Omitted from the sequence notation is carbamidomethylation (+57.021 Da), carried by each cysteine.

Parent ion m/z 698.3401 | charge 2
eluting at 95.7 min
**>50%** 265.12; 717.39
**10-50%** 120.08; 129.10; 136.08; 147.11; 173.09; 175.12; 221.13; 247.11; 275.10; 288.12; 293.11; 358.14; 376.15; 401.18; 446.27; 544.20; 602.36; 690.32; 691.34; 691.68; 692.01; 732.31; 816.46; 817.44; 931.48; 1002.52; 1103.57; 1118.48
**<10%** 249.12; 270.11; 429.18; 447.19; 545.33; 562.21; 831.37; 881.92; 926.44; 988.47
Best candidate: EYTADVDGVGTLR
Assignment confidence: 0.99
Other candidates: -
Calculated mass: 1394.6678 Da; Precursor error: -1.5 ppm; Cleavages seen: 9 of 12; From protein: GDP-mannose 4,6 dehydratase (GMDS, O60547); Location: 122-134; Taxon: Homo sapiens; Precursor neutral mass: 1394.666 Da; Order not shown by the fragments: E1-Y2, G10-L12
Marked peaks: 175.12 = y1+ +R; 446.27 = y4+ +GTL; 545.33 = y5+ +V; 602.36 = y6+ +G; 717.39 = y7+ +D; 816.46 = y8+ +V; 931.48 = y9+ +D; 1002.52 = y10+ +A; 1103.57 = y11+ +T; 293.11 = b2+ +EY; 275.10 = b2-H2O+; 376.15 = b3-H2O+; 447.19 = b4-H2O+; 562.21 = b5-H2O+; 265.12 = a2+; 173.09 = internal TA; 270.11 = internal TAD-H2O; 288.12 = internal TAD; 136.08 = imm(Y)

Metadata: The sample comes from Homo sapiens. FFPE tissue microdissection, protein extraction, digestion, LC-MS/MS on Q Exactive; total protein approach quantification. The sample: material: colorectal tissue, microdissected cells (FFPE); clinical group: normal mucosa. For these spectra the fragmentation method was HCD.